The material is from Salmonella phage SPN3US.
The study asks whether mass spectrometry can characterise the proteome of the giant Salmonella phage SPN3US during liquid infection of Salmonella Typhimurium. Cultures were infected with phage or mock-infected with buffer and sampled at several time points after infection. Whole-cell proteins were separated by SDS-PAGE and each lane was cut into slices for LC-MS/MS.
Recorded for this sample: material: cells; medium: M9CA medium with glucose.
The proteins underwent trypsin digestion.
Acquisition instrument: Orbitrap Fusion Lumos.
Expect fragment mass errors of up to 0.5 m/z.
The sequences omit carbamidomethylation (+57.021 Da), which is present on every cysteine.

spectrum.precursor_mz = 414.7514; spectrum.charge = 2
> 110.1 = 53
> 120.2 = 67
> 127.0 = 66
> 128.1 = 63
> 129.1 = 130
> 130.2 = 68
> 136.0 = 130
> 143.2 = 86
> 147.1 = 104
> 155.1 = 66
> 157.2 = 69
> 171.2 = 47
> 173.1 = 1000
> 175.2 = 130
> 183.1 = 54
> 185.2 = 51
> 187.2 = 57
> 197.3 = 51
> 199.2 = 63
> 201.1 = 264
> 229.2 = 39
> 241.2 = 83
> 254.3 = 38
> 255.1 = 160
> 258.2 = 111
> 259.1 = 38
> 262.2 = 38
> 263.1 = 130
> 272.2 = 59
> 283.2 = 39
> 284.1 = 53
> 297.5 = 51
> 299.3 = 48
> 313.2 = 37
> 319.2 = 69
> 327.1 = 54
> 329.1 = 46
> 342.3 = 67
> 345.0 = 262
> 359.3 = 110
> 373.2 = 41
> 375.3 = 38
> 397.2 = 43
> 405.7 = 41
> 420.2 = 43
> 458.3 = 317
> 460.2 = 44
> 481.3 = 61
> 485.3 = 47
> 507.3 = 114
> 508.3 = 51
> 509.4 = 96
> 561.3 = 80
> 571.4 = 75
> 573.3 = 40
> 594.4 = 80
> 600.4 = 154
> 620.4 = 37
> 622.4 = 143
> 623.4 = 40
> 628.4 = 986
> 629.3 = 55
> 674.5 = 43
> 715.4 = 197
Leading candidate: SIGIVSPR
Match confidence: high, 99%
Other contenders: none in contention
Calculated mass: 827.4865 Da
Mass error: +2.1 ppm
Intensity explained: 47%
Bond coverage: 6 of 7
Measured neutral mass: 827.488 Da
Residues the ladder does not order: S1-I2
Assignments:
> 110.1 = 53 (?)
> 120.2 = 67 (?)
> 127.0 = 66 (?)
> 128.1 = 63 (?)
> 129.1 = 130 (?)
> 130.2 = 68 (?)
> 136.0 = 130 (?)
> 143.2 = 86 (?)
> 147.1 = 104 (?)
> 155.1 = 66 (?)
> 157.2 = 69 (?)
> 171.2 = 47 (?)
> 173.1 = 1000 (a(2))
> 175.2 = 130 (y(1))
> 183.1 = 54 (b(2)-18)
> 185.2 = 51 (?)
> 187.2 = 57 (?)
> 197.3 = 51 (?)
> 199.2 = 63 (?)
> 201.1 = 264 (b(2))
> 229.2 = 39 (?)
> 241.2 = 83 (?)
> 254.3 = 38 (?)
> 255.1 = 160 (y(2)-17)
> 258.2 = 111 (b(3))
> 259.1 = 38 (?)
> 262.2 = 38 (?)
> 263.1 = 130 (?)
> 272.2 = 59 (y(2))
> 283.2 = 39 (?)
> 284.1 = 53 (?)
> 297.5 = 51 (?)
> 299.3 = 48 (?)
> 313.2 = 37 (?)
> 319.2 = 69 (?)
> 327.1 = 54 (?)
> 329.1 = 46 (?)
> 342.3 = 67 (?)
> 345.0 = 262 (?)
> 359.3 = 110 (y(3))
> 373.2 = 41 (?)
> 375.3 = 38 (?)
> 397.2 = 43 (?)
> 405.7 = 41 (?)
> 420.2 = 43 (?)
> 458.3 = 317 (y(4))
> 460.2 = 44 (?)
> 481.3 = 61 (?)
> 485.3 = 47 (?)
> 507.3 = 114 (?)
> 508.3 = 51 (?)
> 509.4 = 96 (?)
> 561.3 = 80 (?)
> 571.4 = 75 (y(5))
> 573.3 = 40 (?)
> 594.4 = 80 (?)
> 600.4 = 154 (?)
> 620.4 = 37 (?)
> 622.4 = 143 (?)
> 623.4 = 40 (?)
> 628.4 = 986 (y(6))
> 629.3 = 55 (y(6) iso1)
> 674.5 = 43 (?)
> 715.4 = 197 (?)